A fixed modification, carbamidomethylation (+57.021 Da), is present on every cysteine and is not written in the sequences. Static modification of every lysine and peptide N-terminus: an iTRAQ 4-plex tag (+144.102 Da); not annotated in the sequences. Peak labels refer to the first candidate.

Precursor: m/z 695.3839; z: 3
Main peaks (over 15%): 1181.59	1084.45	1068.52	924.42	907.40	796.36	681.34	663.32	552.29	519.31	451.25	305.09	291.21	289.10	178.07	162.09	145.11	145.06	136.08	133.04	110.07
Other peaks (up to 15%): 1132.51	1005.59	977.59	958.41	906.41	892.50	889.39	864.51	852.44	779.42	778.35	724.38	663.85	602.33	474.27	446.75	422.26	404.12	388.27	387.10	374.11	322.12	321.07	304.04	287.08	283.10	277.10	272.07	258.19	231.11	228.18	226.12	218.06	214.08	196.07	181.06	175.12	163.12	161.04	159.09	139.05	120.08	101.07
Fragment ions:
mz,ion
291.21,y1 +K
422.26,y2 +M
519.31,y3 +P
779.42,b5
892.50,b6 +L
446.75,b6(2+)
1005.59,b7 +L
663.32,b4-NH3
864.51,a6
977.59,a7
101.07,immonium Q
120.08,immonium F
136.08,immonium Y
145.11,intact tag
Peptide candidates:
- YRDTVLLPQTSFPMK | 90%
Formula: C90[13C]6H154N22[15N]2O25S
Matched intensity: 24%
Cleavages seen: 6 of 14
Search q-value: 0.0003
Protein: Isoleucine--tRNA ligase, mitochondrial (Iars2, Q8BIJ6)
Location: 60-74
Organism: Mus musculus
Order taken from the database: Y1-V5, P8-F12

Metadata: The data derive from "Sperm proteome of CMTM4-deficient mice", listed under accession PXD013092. Sampled organism(s): Mus musculus. Recorded for this sample: material: sperm; itraq mix: Cmtm4 knockout and wild type. Digestion was done with trypsin. The instrument used was Q Exactive.